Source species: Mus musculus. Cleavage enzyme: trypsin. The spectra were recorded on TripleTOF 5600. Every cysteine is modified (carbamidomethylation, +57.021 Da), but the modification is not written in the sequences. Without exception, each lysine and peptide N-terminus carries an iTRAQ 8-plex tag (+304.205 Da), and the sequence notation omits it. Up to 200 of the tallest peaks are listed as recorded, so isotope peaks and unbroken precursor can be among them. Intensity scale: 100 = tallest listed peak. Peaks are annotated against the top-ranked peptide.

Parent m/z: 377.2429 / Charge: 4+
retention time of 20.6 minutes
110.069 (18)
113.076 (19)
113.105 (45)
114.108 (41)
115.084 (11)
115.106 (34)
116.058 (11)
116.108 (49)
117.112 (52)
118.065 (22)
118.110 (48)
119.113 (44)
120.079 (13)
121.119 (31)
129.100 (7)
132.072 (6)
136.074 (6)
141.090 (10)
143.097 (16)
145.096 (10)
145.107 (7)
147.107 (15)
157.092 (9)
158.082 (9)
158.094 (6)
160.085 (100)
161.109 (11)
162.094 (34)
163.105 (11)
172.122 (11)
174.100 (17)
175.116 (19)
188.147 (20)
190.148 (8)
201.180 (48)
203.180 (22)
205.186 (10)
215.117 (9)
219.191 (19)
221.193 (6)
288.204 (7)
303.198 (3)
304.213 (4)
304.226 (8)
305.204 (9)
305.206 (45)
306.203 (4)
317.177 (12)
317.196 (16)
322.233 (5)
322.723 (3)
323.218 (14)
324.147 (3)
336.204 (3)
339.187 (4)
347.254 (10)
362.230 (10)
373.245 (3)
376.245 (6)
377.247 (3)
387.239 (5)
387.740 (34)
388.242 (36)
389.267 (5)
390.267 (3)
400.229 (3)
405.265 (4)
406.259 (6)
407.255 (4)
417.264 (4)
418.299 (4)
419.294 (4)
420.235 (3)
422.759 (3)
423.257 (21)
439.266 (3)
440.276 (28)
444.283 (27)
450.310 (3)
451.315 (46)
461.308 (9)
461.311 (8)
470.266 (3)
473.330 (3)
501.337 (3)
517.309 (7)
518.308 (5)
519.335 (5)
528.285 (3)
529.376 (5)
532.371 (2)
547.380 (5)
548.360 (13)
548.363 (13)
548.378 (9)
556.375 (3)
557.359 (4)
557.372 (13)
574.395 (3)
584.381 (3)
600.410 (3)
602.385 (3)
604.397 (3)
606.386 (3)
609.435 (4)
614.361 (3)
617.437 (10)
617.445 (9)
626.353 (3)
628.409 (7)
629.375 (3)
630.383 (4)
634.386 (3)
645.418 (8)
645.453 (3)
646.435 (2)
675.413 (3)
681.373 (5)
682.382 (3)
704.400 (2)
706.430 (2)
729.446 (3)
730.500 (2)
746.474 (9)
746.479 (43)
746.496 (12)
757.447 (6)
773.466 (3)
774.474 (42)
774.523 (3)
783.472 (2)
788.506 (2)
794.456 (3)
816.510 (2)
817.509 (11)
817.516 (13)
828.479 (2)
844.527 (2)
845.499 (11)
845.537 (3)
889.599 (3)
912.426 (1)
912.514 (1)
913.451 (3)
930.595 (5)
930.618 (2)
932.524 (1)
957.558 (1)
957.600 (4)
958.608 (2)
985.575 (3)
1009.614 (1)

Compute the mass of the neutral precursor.
Taking the proton mass 1.00728 off the m/z and then multiplying by 4 gives 1504.942 Da.

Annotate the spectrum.
y1 451.315, y2 548.363, b1 461.311, b2 574.395, b3++ 323.218, b4 774.474, b4++ 387.740, b5 845.499, b5++ 423.257, y5-NH3++ 422.759, b2-NH3 557.372, b3-NH3 628.409, b4-NH3 757.447, b5-NH3 828.479, a3 617.437, a4 746.479, a5 817.516, tag reporter 113.105, tag reporter 114.108, tag reporter 115.106, tag reporter 116.108, tag reporter 117.112, tag reporter 118.110, tag reporter 119.113, tag reporter 121.119

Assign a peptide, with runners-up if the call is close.
RLAEALPK
Certainty: 99%